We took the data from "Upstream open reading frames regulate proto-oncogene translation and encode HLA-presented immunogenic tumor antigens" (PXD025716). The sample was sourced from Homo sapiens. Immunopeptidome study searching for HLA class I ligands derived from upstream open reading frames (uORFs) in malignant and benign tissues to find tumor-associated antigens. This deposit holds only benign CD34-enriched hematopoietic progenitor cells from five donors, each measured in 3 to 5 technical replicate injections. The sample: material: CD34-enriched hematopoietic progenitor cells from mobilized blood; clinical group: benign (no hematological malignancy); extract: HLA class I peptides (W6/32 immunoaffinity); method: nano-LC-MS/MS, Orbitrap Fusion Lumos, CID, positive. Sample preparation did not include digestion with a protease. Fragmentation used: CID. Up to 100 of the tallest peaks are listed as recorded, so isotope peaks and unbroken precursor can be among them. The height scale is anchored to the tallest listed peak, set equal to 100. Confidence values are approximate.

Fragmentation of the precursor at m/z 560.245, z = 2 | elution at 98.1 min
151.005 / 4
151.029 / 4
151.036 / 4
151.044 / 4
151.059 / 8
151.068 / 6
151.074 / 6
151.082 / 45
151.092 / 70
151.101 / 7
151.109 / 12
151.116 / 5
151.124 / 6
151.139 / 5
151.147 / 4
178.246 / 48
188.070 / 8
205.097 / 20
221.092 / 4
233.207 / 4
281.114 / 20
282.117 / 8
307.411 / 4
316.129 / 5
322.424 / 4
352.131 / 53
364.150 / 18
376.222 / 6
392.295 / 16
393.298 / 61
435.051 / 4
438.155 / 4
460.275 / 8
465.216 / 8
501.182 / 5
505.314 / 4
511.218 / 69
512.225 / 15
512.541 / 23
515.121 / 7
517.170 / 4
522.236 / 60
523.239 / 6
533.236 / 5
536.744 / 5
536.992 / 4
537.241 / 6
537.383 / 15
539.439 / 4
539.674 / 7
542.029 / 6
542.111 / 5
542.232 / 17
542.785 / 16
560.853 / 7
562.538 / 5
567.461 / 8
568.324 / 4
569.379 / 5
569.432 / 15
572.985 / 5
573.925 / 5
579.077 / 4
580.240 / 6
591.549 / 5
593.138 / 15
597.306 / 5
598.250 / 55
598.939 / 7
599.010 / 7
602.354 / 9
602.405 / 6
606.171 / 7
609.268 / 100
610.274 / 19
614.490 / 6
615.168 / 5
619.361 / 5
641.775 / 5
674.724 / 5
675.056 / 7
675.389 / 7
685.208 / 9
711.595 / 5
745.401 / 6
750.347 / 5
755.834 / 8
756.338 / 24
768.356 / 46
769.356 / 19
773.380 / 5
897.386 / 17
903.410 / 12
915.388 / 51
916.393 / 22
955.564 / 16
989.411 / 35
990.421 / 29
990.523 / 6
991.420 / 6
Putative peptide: SEFFSGLM[Oxidation]W
Est. probability: 0.99
Molecular formula: C53H70N10O15S | Calculated monoisotopic mass: 1118.4743 Da | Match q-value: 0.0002 | From protein: NADH dehydrogenase [ubiquinone] 1 beta subcomplex subunit 2, mitochondrial (NDUFB2, O95178) | Species: Homo sapiens | Neutral mass: 1118.475 Da
Annotation:
- 205.10: y1
- 352.13: y2
- 465.22: y3
- 522.24: y4
- 609.27: y5
- 756.34: y6
- 903.41: y7
- 364.15: b3
- 511.22: b4
- 598.25: b5
- 768.36: b7
- 915.39: b8
- 580.24: b5-H2O
- 750.35: b7-H2O
- 897.39: b8-H2O
- 512.23: b4+i
- 523.24: y4+i
- 610.27: y5+i
- 769.36: b7+i
- 916.39: b8+i